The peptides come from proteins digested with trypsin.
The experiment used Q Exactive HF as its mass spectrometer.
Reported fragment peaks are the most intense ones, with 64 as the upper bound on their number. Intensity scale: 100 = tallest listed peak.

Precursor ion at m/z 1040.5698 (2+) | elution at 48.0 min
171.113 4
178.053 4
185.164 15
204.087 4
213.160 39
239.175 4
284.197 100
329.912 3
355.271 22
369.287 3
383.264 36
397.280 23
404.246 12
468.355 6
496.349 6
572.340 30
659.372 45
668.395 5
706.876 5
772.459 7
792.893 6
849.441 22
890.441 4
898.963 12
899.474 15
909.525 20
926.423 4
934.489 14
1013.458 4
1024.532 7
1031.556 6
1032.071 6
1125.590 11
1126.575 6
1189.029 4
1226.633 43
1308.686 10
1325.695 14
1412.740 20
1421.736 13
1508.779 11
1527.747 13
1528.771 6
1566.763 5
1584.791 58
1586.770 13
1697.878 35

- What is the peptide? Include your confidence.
  VLAVLGDSVTTDHISPAGSIK
Assignment confidence: high, 99%

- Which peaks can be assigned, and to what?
  284.197 is b3+; 1584.791 is y16+; 659.372 is y7+; 1226.633 is y12+; 213.160 is b2+; 383.264 is b4+; 1697.878 is y17+; 572.340 is y6+; 397.280 is internal LAVL; 849.441 is y17++; 355.271 is a4+; 1412.740 is y14+; 909.525 is y9+; 185.164 is a2+; 934.489 is y19++; 1325.695 is y13+; 1527.747 is y15+; 1421.736 is b14+; 404.246 is y4+; 898.963 is y18++; 1125.590 is y11+; 1508.779 is b15+; 1308.686 is b13+; 1024.532 is y10+; 772.459 is y8+; 496.349 is b5+; 1032.071 is prec-NH3++; 1031.556 is prec-H2O++; 468.355 is a5+; 792.893 is y16++; 668.395 is b7+; 1566.763 is y16-H2O+; 706.876 is y14++; 171.113 is internal AV

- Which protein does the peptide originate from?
  Aconitate hydratase A (acnA, Q0RP21), residues 705 to 725.